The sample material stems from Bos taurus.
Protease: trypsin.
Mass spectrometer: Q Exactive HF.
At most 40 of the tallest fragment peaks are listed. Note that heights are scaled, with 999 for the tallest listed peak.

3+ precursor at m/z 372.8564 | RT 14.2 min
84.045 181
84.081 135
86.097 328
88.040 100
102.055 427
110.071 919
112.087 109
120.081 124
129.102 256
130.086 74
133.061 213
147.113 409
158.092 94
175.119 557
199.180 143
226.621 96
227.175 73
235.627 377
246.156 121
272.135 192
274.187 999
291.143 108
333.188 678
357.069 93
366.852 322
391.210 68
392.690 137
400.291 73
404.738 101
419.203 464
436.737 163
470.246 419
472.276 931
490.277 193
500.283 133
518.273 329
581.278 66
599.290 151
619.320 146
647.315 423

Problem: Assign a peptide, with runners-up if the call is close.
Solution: RDFVEHSAR (99%)

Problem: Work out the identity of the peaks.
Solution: {"84.05": "immonium E-H2O", "88.04": "immonium D", "102.06": "immonium E", "110.07": "immonium H", "112.09": "immonium R-NH3", "120.08": "immonium F", "158.09": "y1-NH3", "175.12": "y1", "226.62": "y4-H2O^2+", "235.63": "y4^2+", "246.16": "y2", "272.14": "b2", "291.14": "y5-H2O^2+", "333.19": "y3", "366.85": "precursor-H2O^3+", "391.21": "a3", "392.69": "b6^2+", "419.20": "b3", "470.25": "y4", "490.28": "a4", "518.27": "b4", "581.28": "y5-H2O", "599.29": "y5", "619.32": "a5", "647.32": "b5"}

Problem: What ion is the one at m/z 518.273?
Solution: Assignment for m/z 518.273: b4, i.e. the first 4 residues (RDFV), charge 1+.

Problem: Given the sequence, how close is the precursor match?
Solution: Calculation gives m/z 372.8563, hence an error of +0.1 ppm.